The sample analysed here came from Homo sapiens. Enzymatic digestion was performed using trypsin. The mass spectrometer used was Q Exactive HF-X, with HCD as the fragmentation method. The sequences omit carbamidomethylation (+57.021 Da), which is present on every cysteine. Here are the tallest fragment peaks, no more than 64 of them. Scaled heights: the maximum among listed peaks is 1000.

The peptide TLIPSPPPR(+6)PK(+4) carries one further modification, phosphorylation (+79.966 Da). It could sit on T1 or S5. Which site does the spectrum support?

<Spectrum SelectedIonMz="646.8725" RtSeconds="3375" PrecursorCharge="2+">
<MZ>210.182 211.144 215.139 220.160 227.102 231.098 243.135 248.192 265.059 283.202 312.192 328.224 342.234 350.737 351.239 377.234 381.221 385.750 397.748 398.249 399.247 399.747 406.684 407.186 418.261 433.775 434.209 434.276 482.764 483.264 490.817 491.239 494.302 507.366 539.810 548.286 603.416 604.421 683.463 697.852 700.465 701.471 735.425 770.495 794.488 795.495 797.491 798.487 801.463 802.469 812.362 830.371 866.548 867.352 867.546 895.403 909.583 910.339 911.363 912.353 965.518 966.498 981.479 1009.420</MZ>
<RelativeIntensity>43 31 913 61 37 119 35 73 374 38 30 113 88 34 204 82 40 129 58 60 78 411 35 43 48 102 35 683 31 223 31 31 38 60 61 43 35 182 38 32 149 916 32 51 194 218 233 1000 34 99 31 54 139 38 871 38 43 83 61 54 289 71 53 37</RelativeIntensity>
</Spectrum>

Fits S5, not T1: b(2) at 215.139, y(8)++ at 483.264 and y(8) at 965.518. The position is S5, as in TLIPS(ph)PPPR(+6)PK(+4).

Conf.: 0.99
Ion assignments:
211.144	int. IP
215.139	b(2)
248.192	y(2)
265.059	int. PS(ph)
328.224	b(3)
351.239	y(6)++
385.750	y(7)-H3PO4++
434.276	y(8)-H3PO4++
483.264	y(8)++
490.817	y(9)-H3PO4++
494.302	b(5)-H3PO4
507.366	y(4)
539.810	y(9)++
604.421	y(5)
701.471	y(6)
770.495	y(7)-H3PO4
867.546	y(8)-H3PO4
965.518	y(8)